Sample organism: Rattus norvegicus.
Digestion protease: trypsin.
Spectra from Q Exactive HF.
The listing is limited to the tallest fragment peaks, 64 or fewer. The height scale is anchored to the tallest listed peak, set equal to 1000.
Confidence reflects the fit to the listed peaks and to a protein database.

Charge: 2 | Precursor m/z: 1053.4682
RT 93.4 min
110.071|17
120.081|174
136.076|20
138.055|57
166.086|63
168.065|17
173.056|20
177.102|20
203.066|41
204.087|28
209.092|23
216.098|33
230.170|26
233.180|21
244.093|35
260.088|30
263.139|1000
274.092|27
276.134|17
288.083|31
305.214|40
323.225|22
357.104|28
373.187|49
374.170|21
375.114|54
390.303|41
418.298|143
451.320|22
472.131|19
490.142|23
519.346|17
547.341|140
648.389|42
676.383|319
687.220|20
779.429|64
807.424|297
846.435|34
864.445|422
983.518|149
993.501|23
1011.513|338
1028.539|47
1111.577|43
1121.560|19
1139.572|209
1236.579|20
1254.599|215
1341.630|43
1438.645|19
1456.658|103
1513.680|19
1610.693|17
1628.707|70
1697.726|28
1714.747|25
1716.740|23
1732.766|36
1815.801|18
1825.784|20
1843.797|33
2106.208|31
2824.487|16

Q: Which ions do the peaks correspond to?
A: y1 (166.086) | y2 (263.139) | b1 (418.298) | b2 (547.341) | b3 (676.383) | b4 (807.424) | b5 (864.445) | b6 (1011.513) | b7 (1139.572) | b8 (1254.599) | b9 (1341.630) | b10 (1456.658) | b11 (1513.680) | b12 (1628.707) | b14 (1843.797) | y3-H2O (373.187) | y3-NH3 (374.170) | b5-H2O (846.435) | b6-H2O (993.501) | b7-H2O (1121.560) | b8-H2O (1236.579) | b10-H2O (1438.645) | b12-H2O (1610.693) | b13-H2O (1697.726) | b14-H2O (1825.784) | a1 (390.303) | a2 (519.346) | a3 (648.389) | a4 (779.429) | a6 (983.518) | a7 (1111.577) | a14 (1815.801) | int DG (173.056) | int DS (203.066) | int SQ (216.098) | int QD (244.093) | int SDG (260.088) | int FQ (276.134) | int DGD (288.083) | int DSDG (375.114) | F immonium (120.081) | cleaved tag (305.214)

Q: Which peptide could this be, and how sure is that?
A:
- [TMTpro]-LEEMGFQDSDGDSQPF | 99%

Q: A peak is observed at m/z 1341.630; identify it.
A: The ion observed at m/z 1341.630 is b9. It represents the first 9 residues (LEEMGFQDS), charge 1+.

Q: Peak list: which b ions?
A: b1, b2, b3, b4, b5, b6, b7, b8, b9, b10, b11, b12 and b14.

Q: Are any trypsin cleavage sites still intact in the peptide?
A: No missed cleavages.

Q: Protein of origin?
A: Septin-8 (Septin8, B0BNF1), residues 305 to 320.